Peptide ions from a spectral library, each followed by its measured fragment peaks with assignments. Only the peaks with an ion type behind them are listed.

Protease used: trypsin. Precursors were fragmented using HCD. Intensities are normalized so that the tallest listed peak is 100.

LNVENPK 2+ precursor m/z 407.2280
70.066 / 5 [imm. P], 72.081 / 4 [imm. V], 84.081 / 3 [imm. K-NH3], 86.097 / 100 [imm. L/I], 87.056 / 2 [imm. N],
102.055 / 1 [imm. E], 129.102 / 4 [y1-H2O], 130.086 / 1 [y1-NH3], 147.113 / 4 [y1], 186.124 / 4 [int NV-CO],
200.139 / 3 [a2], 211.108 / 6 [b2-NH3], 214.119 / 4 [int NV], 226.155 / 5 [y2-H2O], 228.134 / 10 [b2],
229.118 / 2 [int VE], 244.094 / 2 [int EN], 244.165 / 30 [y2], 341.181 / 5 [y3-NH3], 343.160 / 3 [int NVE],
358.208 / 8 [y3], 457.204 / 1 [int NVEN], 469.241 / 3 [y4-H2O], 487.251 / 6 [y4], 586.319 / 7 [y5],
683.335 / 5 [y6-NH3], 700.361 / 5 [y6]
Certainty: almost certain

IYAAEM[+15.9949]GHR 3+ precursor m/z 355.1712
84.045 / 2 [imm. E-H2O], 86.097 / 100 [imm. L/I], 102.055 / 5 [imm. E], 110.072 / 10 [imm. H], 112.087 / 2 [imm. R-NH3],
115.087 / 14 [int AA-CO], 136.076 / 76 [imm. Y], 143.082 / 10 [int AA], 173.092 / 4 [int AE-CO], 175.119 / 14 [y1],
195.089 / 6 [int GH], 201.087 / 3 [int AE], 207.113 / 20 [int YA-CO], 226.622 / 3 [y4-CH4SO(2+)], 235.108 / 10 [int YA],
249.160 / 13 [a2], 258.621 / 2 [y4(2+)], 272.125 / 2 [int AAE], 277.155 / 1 [b2], 306.145 / 1 [int YAA],
312.177 / 3 [y2], 314.138 / 5 [y5-H2O(2+)], 323.142 / 2 [y5(2+)], 326.662 / 3 [y6-CH4SO(2+)], 352.174 / 1 [y3-NH3],
358.661 / 5 [y6(2+)], 362.181 / 2 [y7-CH4SO(2+)], 369.200 / 11 [y3], 394.180 / 2 [y7(2+)], 452.237 / 12 [y4-CH4SO],
516.236 / 6 [y4], 581.280 / 10 [y5-CH4SO], 645.278 / 5 [y5], 652.317 / 15 [y6-CH4SO], 716.315 / 6 [y6],
723.354 / 7 [y7-CH4SO], 787.354 / 3 [y7]
Certainty: almost certain

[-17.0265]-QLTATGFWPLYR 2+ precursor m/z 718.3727
101.071 / 22 [imm. Q], 120.081 / 51 [imm. F], 136.076 / 31 [imm. Y], 145.096 / 25 [int TA-CO], 155.081 / 7 [int TA-H2O],
158.092 / 6 [y1-NH3], 159.078 / 6 [int TG], 159.092 / 54 [imm. W], 173.092 / 26 [int TA], 175.119 / 70 [y1],
183.149 / 21 [int PL-CO], 197.128 / 26 [a2], 211.144 / 24 [int PL], 225.123 / 26 [b2], 230.112 / 9 [int ATG],
274.141 / 6 [int TAT], 308.159 / 58 [b3-H2O], 321.155 / 10 [y2-NH3], 326.170 / 62 [b3], 338.181 / 10 [y2],
374.207 / 6 [int PLY], 379.197 / 11 [b4-H2O], 397.209 / 10 [b4], 480.244 / 24 [b5-H2O], 498.254 / 7 [b5],
531.291 / 11 [y4-NH3], 537.268 / 11 [b6-H2O], 548.318 / 100 [y4], 555.276 / 7 [b6], 734.390 / 26 [y5],
881.459 / 10 [y6], 938.476 / 35 [y7], 1039.530 / 9 [y8]
Certainty: almost certain

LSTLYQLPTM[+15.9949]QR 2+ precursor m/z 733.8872
101.071 / 7 [imm. Q], 136.076 / 32 [imm. Y], 158.092 / 6 [y1-NH3], 173.128 / 7 [a2], 175.119 / 24 [y1],
183.113 / 10 [b2-H2O], 201.123 / 10 [b2], 284.160 / 86 [b3-H2O], 302.171 / 22 [b3], 387.259 / 8 [a4],
397.243 / 11 [b4-H2O], 405.212 / 15 [int LYQ], 415.255 / 5 [b4], 465.233 / 6 [int STLY], 584.314 / 100 [y5-CH4SO],
631.286 / 6 [y5-NH3], 648.312 / 91 [y5], 697.398 / 43 [y6-CH4SO], 761.396 / 35 [y6], 825.456 / 55 [y7-CH4SO],
872.434 / 6 [y7-NH3], 889.455 / 33 [y7], 988.519 / 63 [y8-CH4SO], 1052.519 / 29 [y8], 1101.602 / 9 [y9-CH4SO],
1202.651 / 5 [y10-CH4SO]
Certainty: almost certain

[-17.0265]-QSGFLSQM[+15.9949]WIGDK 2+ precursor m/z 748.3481
120.081 / 100 [imm. F], 129.102 / 10 [y1-H2O], 130.087 / 12 [y1-NH3], 147.113 / 12 [y1], 159.091 / 11 [imm. W],
173.055 / 2 [int GD], 181.060 / 2 [b2-H2O], 198.087 / 2 [int SQ-H2O], 199.070 / 3 [b2], 201.123 / 7 [int LS],
216.098 / 6 [int SQ], 262.139 / 3 [y2], 272.174 / 3 [int WI-CO], 300.170 / 2 [int WI], 319.160 / 15 [y3],
375.166 / 15 [a4], 403.159 / 7 [b4], 432.244 / 7 [y4], 618.318 / 3 [y5], 916.448 / 2 [y8-CH4SO]
Certainty: almost certain